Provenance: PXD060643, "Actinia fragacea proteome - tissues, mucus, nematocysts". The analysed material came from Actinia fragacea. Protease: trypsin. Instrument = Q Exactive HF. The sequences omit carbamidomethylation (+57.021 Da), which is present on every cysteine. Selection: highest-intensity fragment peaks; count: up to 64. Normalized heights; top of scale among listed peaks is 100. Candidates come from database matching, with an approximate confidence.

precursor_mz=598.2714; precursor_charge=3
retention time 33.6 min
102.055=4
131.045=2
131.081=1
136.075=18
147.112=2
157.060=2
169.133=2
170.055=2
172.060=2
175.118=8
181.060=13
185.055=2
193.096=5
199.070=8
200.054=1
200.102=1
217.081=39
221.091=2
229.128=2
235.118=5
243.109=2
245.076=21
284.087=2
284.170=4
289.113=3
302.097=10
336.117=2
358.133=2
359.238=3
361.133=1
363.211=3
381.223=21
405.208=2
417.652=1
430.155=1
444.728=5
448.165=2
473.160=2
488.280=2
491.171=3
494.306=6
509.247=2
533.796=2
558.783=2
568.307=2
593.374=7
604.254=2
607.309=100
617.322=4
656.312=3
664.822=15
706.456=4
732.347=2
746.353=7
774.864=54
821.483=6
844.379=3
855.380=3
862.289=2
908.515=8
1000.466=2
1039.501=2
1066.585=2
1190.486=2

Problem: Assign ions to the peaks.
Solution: 102.055 Imm-E; 136.075 Imm-Y; 175.118 y1; 193.096 GY-CO internal; 217.081 a2; 221.091 GY internal; 229.128 y2-NH3; 245.076 b2; 284.087 b3-H2O; 302.097 b3; 336.117 GYD internal; 359.238 y3; 444.728 y7++; 488.280 y4; 509.247 y8++; 558.783 y9++; 607.309 y10++; 617.322 y5; 656.312 y11-NH3++; 664.822 y11++; 732.347 y6; 746.353 y12++; 774.864 y13++; 1000.466 y8-NH3

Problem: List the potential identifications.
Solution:
* DEGYDPVERDEEIAR, 0.99

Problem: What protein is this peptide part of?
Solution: Nucleobindin-2-like (LOC116300255, A0A6P8IEY0, Actinia tenebrosa), residues 267 to 281.

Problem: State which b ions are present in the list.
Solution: b2 and b3.

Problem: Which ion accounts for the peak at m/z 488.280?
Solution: m/z 488.280 is assigned as y4, that is, the last 4 residues (EIAR), charge 1+.

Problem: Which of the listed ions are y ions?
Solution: y1, y3, y4, y5, y6, y7, y8, y9, y10, y11, y12 and y13.